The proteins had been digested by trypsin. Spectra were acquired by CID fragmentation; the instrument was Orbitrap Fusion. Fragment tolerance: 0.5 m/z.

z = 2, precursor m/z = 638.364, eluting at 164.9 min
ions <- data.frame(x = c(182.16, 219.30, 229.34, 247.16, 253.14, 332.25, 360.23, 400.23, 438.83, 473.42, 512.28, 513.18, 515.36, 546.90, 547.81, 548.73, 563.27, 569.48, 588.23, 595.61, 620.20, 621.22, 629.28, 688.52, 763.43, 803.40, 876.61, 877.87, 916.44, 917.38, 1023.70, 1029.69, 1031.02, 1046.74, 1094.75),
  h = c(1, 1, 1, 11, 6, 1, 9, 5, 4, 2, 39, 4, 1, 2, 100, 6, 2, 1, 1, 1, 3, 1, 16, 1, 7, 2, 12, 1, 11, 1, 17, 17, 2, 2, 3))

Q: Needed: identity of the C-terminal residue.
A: Y = tyrosine.

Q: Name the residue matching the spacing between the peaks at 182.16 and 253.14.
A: A difference of 70.98 is observed; it matches alanine (A), residue mass 71.04.

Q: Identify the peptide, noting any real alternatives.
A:
  (tmt)-LGYTVLFAY - 0.98

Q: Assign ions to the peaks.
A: 182.16 y1, 253.14 y2, 763.43 b5, 1023.70 b7, 1094.75 b8, 876.61 b6 or y7, 629.28 p-H2O++

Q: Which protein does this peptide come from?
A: Phosphoglucomutase (PAPYR_2084, A0ABQ8UQT0), residues 400 to 408.